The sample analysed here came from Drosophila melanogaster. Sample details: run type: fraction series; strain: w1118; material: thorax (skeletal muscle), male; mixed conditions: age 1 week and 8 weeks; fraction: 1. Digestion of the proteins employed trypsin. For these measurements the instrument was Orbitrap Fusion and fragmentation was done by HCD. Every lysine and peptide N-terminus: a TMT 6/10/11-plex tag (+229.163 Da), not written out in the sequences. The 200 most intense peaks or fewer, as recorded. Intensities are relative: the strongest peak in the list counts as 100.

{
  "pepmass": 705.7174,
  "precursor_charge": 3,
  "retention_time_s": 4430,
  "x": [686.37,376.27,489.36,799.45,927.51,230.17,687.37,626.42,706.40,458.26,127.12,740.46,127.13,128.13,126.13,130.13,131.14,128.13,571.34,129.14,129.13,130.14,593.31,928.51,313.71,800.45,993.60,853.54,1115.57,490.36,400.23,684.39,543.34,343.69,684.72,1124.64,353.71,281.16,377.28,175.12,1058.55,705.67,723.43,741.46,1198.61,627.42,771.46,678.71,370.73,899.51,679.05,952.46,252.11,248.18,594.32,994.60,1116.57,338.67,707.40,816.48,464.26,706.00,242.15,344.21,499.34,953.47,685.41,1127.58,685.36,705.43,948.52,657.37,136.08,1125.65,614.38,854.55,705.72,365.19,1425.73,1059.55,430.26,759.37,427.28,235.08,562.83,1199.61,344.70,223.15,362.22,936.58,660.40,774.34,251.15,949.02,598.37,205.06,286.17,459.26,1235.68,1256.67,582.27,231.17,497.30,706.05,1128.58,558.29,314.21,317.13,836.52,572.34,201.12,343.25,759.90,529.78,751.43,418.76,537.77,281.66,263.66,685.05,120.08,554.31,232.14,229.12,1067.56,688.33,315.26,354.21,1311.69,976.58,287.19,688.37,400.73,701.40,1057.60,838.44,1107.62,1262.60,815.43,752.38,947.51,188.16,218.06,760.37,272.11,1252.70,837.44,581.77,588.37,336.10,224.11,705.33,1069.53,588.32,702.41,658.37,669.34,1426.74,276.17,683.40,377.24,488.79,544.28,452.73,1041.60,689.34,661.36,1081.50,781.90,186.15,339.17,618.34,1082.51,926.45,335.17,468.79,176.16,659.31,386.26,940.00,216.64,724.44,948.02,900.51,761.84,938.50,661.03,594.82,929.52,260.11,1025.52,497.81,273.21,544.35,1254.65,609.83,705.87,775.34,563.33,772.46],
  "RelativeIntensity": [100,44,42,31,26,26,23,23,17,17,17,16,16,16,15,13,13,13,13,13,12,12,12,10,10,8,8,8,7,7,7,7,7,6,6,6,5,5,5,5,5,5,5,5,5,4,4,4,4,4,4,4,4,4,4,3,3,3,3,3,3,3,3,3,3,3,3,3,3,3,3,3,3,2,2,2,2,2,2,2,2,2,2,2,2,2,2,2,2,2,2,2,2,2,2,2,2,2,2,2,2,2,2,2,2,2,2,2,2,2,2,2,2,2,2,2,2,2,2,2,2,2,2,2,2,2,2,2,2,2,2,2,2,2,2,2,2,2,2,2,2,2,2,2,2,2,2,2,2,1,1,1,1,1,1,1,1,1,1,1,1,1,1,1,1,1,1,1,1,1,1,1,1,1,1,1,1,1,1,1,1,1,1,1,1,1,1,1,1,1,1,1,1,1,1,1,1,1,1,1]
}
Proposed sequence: GGNIDIQMGM(ox)LNHLK, very high
Mods: oxidation on M10
Chemical formula: C85[13C]8H157N23[15N]2O26S2
Precursor mass error: -3.7 ppm
Matched intensity: 75%
Fragment ions: 126.13 [reporter ion], 127.12 [reporter ion], 127.13 [reporter ion], 128.13 [reporter ion], 128.13 [reporter ion], 129.13 [reporter ion], 129.14 [reporter ion], 130.13 [reporter ion], 130.14 [reporter ion], 131.14 [reporter ion], 201.12 [int ID-CO], 205.06 [int GM(ox)], 223.15 [int HL-CO], 224.11 [int NH-CO], 229.12 [int ID], 230.17 [cleaved tag], 231.17 [cleaved tag 13C], 242.15 [int IQ], 251.15 [int HL], 252.11 [int NH], 260.11 [int QM], 287.19 [b(1)], 313.71 [y(3)++], 314.21 [y(3)++ 13C], 317.13 [int QMG], 336.10 [int MGM(ox)], 344.21 [b(2)], 362.22 [y(4)-NH3++], 365.19 [int LNH], 370.73 [y(4)++], 376.27 [y(1)], 377.28 [y(1) 13C], 418.76 [y(5)-NH3++], 427.28 [y(5)++], 430.26 [a(3)], 458.26 [b(3)], 459.26 [b(3) 13C], 489.36 [y(2)], 490.36 [y(2) 13C], 543.34 [a(4)], 544.35 [a(4) 13C], 554.31 [b(4)-NH3], 562.83 [y(8)-CH4SO++], 563.33 [y(8)-CH4SO++ 13C], 571.34 [b(4)], 572.34 [b(4) 13C], 594.82 [y(8)++], 626.42 [y(3)], 627.42 [y(3) 13C], 658.37 [a(5)], 669.34 [b(5)-NH3], 684.39 [precursor-CH4SO+++], 684.72 [precursor-CH4SO+++ 13C], 685.05 [precursor-CH4SO+++ 13C2], 686.37 [b(5)], 687.37 [b(5) 13C], 688.37 [b(5) 13C2], 705.72 [precursor+++], 706.05 [precursor+++ 13C], 723.43 [y(4)-NH3], 724.44 [y(4)-NH3 13C], 740.46 [y(4)], 741.46 [y(4) 13C], 771.46 [a(6)], 772.46 [a(6) 13C], 799.45 [b(6)], 800.45 [b(6) 13C], 836.52 [y(5)-NH3], 853.54 [y(5)], 854.55 [y(5) 13C], 899.51 [a(7)], 900.51 [a(7) 13C], 927.51 [b(7)], 928.51 [b(7) 13C], 929.52 [b(7) 13C2], 936.58 [y(6)-CH4SO], 993.60 [y(7)-CH4SO], 994.60 [y(7)-CH4SO 13C], 1057.60 [y(7)], 1058.55 [b(8)], 1059.55 [b(8) 13C], 1115.57 [b(9)], 1116.57 [b(9) 13C], 1124.64 [y(8)-CH4SO], 1125.65 [y(8)-CH4SO 13C], 1198.61 [b(10)-CH4SO], 1199.61 [b(10)-CH4SO 13C], 1252.70 [y(9)-CH4SO], 1262.60 [b(10)], 1311.69 [b(11)-CH4SO], 1425.73 [b(12)-CH4SO], 1426.74 [b(12)-CH4SO 13C]
Likely interfering peptide: FTDIMDEEIDDERTR (3+), giving 175.12 [y(1)], 276.17 [y(2)], 593.31 [b(3)], 706.40 [b(4)], 837.44 [b(5)], 952.46 [b(6)], 1081.50 [b(7)]